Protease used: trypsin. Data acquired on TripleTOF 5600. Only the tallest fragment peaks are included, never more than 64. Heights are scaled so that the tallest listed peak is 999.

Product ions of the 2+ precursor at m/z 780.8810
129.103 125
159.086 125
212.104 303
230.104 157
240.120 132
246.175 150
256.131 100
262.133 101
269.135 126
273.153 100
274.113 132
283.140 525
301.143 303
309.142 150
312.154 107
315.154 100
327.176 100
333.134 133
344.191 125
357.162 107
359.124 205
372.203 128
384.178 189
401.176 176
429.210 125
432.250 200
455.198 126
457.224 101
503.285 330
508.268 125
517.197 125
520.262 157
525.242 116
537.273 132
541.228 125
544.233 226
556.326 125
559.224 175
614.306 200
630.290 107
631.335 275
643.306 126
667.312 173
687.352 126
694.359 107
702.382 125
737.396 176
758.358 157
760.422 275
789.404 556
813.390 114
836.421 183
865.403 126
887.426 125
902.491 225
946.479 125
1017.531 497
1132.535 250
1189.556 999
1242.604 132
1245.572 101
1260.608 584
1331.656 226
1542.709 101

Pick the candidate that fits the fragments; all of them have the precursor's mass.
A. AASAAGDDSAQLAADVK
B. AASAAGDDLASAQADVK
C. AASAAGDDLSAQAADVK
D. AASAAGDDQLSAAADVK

Candidate C: AASAAGDDLSAQAADVK. For the b and y ions, the match counts are 10 for A, 11 for B, 13 for C and 10 for D.

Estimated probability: 99%
Ion assignments: 432.250 [y4] | 503.285 [y5] | 631.335 [y6] | 702.382 [y7] | 789.404 [y8] | 902.491 [y9] | 1017.531 [y10] | 1132.535 [y11] | 1189.556 [y12] | 1260.608 [y13] | 1331.656 [y14] | 429.210 [b6] | 544.233 [b7] | 129.103 [y1-H2O] | 614.306 [y6-NH3] | 1242.604 [y13-H2O] | 212.104 [b3-H2O] | 283.140 [b4-H2O]